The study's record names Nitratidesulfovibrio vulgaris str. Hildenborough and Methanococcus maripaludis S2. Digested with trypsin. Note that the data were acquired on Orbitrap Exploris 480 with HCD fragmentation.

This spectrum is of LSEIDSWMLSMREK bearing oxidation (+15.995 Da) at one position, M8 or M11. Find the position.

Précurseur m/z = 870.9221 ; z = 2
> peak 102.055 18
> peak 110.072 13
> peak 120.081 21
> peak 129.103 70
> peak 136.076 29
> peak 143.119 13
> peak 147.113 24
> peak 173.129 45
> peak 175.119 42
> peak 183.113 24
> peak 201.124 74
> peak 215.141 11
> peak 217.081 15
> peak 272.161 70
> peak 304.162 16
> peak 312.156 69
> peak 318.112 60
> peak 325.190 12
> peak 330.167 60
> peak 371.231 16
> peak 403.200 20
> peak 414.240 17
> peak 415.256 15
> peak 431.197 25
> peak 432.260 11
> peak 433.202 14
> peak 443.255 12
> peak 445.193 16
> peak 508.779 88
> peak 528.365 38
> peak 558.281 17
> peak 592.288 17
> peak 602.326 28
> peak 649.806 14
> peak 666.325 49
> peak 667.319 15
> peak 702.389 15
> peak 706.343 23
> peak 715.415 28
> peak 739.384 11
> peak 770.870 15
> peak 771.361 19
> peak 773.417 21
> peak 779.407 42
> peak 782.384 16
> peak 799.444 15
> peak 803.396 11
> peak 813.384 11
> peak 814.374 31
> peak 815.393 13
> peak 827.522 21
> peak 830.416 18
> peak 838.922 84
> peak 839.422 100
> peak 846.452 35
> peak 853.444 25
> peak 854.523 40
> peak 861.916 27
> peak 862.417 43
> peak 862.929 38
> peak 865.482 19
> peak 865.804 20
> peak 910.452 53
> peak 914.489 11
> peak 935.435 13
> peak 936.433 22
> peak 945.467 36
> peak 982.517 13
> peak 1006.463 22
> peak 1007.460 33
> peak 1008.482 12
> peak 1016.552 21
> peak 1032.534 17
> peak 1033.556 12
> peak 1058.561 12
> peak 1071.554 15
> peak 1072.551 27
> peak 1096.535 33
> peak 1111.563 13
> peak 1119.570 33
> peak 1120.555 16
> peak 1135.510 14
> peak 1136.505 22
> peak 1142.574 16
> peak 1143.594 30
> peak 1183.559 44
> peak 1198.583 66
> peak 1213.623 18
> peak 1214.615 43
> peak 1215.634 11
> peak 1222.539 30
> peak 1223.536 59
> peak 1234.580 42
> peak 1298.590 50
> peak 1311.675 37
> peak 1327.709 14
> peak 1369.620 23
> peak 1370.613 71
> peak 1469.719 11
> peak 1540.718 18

Result: site M11, LSEIDSWMLSM[+15.9949]REK. Judged by y5 at 666.325 and y6 at 779.407, the fit is to M11 and not to M8.

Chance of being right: 0.99
Peak identities:
- precursor-CH4SO(2+)+i, 839.422
- precursor-CH4SO(2+), 838.922
- b2, 201.124
- y1-H2O, 129.103
- b3-H2O, 312.156
- b3, 330.167
- y7, 910.452
- y10, 1298.590
- y5, 666.325
- a2, 173.129
- y9, 1183.559
- precursor-NH3(2+), 862.417
- y6, 779.407
- y7-CH4SO, 846.452
- y9-CH4SO, 1119.570
- y8, 1096.535
- y13(2+), 814.374
- y6-CH4SO, 715.415
- y5-CH4SO, 602.326
- precursor-H2O(2+), 861.916
- y1, 147.113
- b2-H2O, 183.113
- y11(2+), 706.343
- y12, 1540.718
- imm E, 102.055
- y9(2+), 592.288
- y8-CH4SO, 1032.534
- b5, 558.281
- y3-H2O, 414.240
- internal SEID, 445.193
- y13-CH4SO(2+), 782.384
- y12(2+), 770.870
- a4, 415.256
- y10(2+), 649.806
- b4, 443.255
- b7-H2O, 813.384
- y3, 432.260